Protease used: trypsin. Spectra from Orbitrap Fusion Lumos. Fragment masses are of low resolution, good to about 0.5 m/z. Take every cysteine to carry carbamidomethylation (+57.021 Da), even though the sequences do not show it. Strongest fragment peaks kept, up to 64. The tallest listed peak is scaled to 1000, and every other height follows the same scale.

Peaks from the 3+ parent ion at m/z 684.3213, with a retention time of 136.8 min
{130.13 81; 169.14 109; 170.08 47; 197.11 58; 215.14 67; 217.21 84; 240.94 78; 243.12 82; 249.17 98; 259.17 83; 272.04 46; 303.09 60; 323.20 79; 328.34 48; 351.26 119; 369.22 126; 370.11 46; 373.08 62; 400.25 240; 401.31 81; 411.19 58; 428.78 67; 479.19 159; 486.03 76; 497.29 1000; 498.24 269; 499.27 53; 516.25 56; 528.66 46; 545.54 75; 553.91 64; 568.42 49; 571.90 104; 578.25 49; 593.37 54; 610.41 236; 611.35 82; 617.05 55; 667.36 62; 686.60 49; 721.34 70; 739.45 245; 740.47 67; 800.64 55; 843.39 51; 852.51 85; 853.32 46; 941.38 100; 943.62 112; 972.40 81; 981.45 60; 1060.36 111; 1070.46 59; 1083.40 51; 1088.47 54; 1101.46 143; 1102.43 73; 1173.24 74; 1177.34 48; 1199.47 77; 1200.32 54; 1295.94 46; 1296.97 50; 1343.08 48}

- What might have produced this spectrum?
  LMGVDS(ph)EEEEIELPPGVK
Probability: 0.99

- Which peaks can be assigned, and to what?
  130.13 (y1-NH3), 217.21 (a2), 249.17 (y5++), 303.09 (y3), 400.25 (y4), 497.29 (y5), 516.25 (b5), 593.37 (y6-NH3), 610.41 (y6), 611.35 (y6 isotope), 739.45 (y7), 740.47 (y7 isotope), 843.39 (b8-H3PO4), 852.51 (y8), 853.32 (y8 isotope), 941.38 (b8), 972.40 (b9-H3PO4), 981.45 (y9), 1070.46 (b9), 1101.46 (b10-H3PO4), 1102.43 (b10-H3PO4 isotope), 1199.47 (b10), 1200.32 (b10 isotope)

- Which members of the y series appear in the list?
  y3, y4, y5, y6, y7, y8 and y9.

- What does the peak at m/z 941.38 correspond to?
  mz=941.38; ion=b8; description=the first 8 residues (LMGVDSEE), charge 1+

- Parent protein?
  Vacuolar transporter chaperone complex subunit 2 (VTC2, P43585), residues 652 to 669.

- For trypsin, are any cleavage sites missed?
  Zero missed sites.